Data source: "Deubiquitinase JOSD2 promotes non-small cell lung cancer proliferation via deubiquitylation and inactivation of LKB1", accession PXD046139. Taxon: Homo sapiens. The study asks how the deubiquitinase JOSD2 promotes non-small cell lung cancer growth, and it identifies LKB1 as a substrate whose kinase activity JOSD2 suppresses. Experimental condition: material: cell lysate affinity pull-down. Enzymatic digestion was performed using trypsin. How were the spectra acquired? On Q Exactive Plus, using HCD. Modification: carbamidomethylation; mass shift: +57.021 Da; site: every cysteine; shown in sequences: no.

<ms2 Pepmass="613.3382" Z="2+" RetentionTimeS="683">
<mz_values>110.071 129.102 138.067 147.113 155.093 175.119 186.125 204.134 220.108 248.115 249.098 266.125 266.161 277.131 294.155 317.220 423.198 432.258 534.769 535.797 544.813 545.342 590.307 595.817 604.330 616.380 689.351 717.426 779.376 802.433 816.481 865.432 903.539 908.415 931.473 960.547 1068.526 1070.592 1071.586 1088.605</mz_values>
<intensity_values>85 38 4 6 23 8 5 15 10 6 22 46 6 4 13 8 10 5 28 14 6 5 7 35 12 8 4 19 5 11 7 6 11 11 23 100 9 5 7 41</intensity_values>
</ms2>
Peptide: HQGSVTALAVSR (confidence 99%)
Modified residues: none
Molecular formula: C51H88N18O17
Calculated mass: 1224.6575 Da
Error: +3.6 ppm
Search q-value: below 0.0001
From protein: E3 ubiquitin-protein ligase TRAF7 (TRAF7, Q6Q0C0)
Taxon: Homo sapiens
Neutral mass: 1224.662 Da
Order taken from the database: S4-V5, A9-S11
Explained peaks: 960.547 -> y10+ | 110.071 -> H immonium | 266.125 -> b2+ | 1088.605 -> y11+ | 249.098 -> b2-NH3+ | 717.426 -> y7+ | 535.797 -> y11-H2O++ | 604.330 -> prec-H2O++ | 903.539 -> y9+ | 175.119 -> y1+ | 616.380 -> y6+ | 1071.586 -> y11-NH3+ | 248.115 -> b2-H2O+ | 544.813 -> y11++ | 432.258 -> y4+ | 1070.592 -> y11-H2O+ | 545.342 -> y5+